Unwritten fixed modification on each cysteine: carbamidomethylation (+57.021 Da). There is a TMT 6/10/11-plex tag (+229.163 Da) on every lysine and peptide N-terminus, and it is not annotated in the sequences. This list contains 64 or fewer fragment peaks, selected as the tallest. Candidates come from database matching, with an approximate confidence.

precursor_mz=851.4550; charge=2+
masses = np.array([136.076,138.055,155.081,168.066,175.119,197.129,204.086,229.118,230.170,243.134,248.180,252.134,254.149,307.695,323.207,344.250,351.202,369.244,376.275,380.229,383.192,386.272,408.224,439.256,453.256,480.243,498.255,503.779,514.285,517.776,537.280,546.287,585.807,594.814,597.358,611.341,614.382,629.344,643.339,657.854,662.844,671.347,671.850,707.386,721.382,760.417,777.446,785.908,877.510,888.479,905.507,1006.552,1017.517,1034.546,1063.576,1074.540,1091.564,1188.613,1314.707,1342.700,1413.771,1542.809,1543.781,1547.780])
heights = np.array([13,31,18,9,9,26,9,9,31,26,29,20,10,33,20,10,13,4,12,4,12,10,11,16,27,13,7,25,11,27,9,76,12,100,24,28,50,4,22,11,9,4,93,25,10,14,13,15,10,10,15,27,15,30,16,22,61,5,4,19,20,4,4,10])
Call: RLDYQEGPPGVEI [high]
Mods: only the fixed ones
Chemical formula: C73[13C]4H121N18[15N]O24
Calculated monoisotopic mass: 1700.8936 Da
Explained intensity: 72%
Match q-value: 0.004
Protein: Inter-alpha-trypsin inhibitor heavy chain H4 (ITIH4, Q14624)
Precursor neutral mass: 1700.895 Da
Stretches of unproven order: L2-D3
Annotated peaks: Y immonium 136.08; int. GP 155.08; int. LD 229.12; intact tag 230.17; y2-H2O 243.13; int. GPP 252.13; int. PGV 254.15; int. PPGV 351.20; int. PGVE 383.19; b1 386.27; int. PPGVE 480.24; y5 514.29; b6 2+ 517.78; b7-H2O 2+ 537.28; b7 2+ 546.29; b8-H2O 2+ 585.81; b8 2+ 594.81; b3-NH3 597.36; y6 611.34; b3 614.38; b9 2+ 643.34; b10-H2O 2+ 662.84; b10 2+ 671.85; b11 2+ 721.38; b4-NH3 760.42; b4 777.45; b12 2+ 785.91; a5 877.51; b5-NH3 888.48; b5 905.51; a6 1006.55; b6-NH3 1017.52; b6 1034.55; a7 1063.58; b7-NH3 1074.54; b7 1091.56; b8 1188.61; a10 1314.71; b10 1342.70

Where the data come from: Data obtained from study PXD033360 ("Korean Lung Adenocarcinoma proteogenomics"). The specimen is from Homo sapiens. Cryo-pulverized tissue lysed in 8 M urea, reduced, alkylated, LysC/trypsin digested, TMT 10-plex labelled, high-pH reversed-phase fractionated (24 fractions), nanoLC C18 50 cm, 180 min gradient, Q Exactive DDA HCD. Experimental condition: material: lung tissue; clinical group: never-smoker lung adenocarcinoma without EGFR or ALK alteration; extract: tryptic peptides, high-pH reversed-phase fraction, global proteome; fraction: 24. Proteolytic enzyme: trypsin. Instrument: Q Exactive (fragmentation by HCD).